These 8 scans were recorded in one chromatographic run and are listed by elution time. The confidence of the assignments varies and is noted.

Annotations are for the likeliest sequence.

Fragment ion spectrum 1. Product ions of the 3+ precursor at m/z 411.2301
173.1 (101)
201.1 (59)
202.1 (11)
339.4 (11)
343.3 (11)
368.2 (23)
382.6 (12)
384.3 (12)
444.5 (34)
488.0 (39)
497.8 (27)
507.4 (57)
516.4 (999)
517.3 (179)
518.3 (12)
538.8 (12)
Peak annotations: none made
Best candidate: unassigned
Observed mass: 1230.668 Da

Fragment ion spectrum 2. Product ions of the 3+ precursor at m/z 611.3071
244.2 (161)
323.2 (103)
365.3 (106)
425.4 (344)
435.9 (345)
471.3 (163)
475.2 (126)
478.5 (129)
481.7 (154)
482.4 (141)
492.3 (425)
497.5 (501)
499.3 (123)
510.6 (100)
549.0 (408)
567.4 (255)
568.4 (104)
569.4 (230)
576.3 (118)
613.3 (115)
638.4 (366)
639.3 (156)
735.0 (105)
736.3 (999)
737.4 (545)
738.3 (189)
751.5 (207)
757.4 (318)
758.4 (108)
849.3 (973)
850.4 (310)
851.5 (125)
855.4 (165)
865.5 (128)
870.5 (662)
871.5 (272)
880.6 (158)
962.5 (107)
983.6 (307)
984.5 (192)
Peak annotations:
y7++	425.4
b7++	435.9
y4-NH3	475.2
y8++	481.7
y4 or b8++	492.3
b9++	549.0
b10++	613.3
b12++	735.0
y6	736.3
y6 isotope	737.4
b6	757.4
b6 isotope	758.4
y7	849.3
y7 isotope	850.4
b7	870.5
b7 isotope	871.5
y8	962.5
b8	983.6
b8 isotope	984.5
Best candidate: KLEEEQIILEDQNCK [good, 90%]
Observed mass: 1830.899 Da

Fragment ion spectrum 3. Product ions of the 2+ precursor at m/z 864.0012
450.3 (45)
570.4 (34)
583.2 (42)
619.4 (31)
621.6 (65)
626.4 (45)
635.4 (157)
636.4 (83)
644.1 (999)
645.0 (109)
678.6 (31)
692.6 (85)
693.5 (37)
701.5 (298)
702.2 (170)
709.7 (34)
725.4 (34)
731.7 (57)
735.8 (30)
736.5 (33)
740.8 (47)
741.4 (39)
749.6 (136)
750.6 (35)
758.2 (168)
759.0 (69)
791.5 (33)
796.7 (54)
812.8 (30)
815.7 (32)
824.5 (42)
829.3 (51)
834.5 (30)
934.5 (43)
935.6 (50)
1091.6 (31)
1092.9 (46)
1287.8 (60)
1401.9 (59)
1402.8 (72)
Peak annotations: none made
Best candidate: unknown
Observed mass: 1725.988 Da

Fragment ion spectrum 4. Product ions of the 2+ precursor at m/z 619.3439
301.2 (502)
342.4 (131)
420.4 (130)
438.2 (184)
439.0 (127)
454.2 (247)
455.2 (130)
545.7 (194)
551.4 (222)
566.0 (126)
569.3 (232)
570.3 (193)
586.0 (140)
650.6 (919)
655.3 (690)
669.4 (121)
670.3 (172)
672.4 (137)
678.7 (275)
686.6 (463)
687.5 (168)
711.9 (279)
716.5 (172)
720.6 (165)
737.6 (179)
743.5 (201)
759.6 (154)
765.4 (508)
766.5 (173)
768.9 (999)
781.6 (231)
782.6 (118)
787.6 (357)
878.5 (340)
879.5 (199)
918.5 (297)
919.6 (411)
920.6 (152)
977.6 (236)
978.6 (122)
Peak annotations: none made
Best candidate: no peptide assigned
Observed mass: 1236.673 Da

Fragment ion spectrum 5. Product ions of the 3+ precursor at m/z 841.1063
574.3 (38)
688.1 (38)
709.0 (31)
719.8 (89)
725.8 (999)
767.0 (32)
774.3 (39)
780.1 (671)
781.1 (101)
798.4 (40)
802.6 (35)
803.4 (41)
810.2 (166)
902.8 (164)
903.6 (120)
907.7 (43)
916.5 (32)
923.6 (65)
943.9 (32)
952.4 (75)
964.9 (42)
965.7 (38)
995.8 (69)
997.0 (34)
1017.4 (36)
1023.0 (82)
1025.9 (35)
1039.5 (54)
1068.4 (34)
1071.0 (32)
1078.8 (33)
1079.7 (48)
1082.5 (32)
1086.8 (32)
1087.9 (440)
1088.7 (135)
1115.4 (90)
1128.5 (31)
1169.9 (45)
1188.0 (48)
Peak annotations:
y19+++	725.8
b14++	780.1
b7-NH3	798.4
b18++	1023.0
y19++	1087.9
Best candidate: M[+15.9949]TVPEIQRCNLASVMLQLLAM[+15.9949]K [fair, 70%] / M[+15.9949]TVPEIQRCNLASVM[+15.9949]LQLLAMK [speculative, 20%]
Observed mass: 2520.297 Da

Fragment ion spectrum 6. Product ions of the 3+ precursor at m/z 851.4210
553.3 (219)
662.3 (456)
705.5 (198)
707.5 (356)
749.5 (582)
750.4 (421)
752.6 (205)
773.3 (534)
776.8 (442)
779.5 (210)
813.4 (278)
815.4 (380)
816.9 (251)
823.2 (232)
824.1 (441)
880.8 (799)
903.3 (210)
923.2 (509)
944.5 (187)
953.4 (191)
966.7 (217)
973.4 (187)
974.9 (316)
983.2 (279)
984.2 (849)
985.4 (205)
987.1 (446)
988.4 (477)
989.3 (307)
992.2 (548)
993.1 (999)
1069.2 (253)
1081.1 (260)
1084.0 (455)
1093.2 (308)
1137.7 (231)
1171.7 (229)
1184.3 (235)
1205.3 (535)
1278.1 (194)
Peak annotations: none made
Best candidate: no reliable match
Observed mass: 2551.241 Da

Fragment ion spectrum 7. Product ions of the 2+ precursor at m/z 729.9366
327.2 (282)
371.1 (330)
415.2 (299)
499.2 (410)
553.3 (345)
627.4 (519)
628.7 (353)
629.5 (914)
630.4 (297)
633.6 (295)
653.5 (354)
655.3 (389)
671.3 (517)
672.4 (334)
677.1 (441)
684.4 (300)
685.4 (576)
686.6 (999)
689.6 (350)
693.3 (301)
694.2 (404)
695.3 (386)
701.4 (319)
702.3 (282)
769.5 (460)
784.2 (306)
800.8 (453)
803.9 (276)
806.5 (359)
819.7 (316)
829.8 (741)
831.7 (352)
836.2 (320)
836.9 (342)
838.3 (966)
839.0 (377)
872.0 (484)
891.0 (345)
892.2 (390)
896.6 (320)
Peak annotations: none made
Best candidate: unidentified
Observed mass: 1457.859 Da

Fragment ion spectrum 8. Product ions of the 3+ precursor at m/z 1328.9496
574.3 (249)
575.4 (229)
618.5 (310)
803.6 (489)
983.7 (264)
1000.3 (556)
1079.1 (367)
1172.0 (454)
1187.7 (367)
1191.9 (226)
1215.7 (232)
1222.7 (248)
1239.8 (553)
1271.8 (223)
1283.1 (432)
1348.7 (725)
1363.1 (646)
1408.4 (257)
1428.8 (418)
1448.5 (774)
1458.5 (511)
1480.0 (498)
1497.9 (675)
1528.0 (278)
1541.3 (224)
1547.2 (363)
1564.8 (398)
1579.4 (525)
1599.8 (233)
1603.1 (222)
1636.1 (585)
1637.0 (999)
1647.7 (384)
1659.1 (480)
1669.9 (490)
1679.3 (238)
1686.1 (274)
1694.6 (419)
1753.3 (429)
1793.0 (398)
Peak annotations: none made
Best candidate: not identified
Observed mass: 3983.827 Da

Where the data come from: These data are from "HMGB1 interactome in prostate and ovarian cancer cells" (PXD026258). Sample from Homo sapiens. The sample: material: cancer cells. Protease: trypsin. The instrument in this experiment was LTQ Orbitrap Velos; ions were fragmented by CID. The fragment scans are low resolution (about ±0.5 m/z).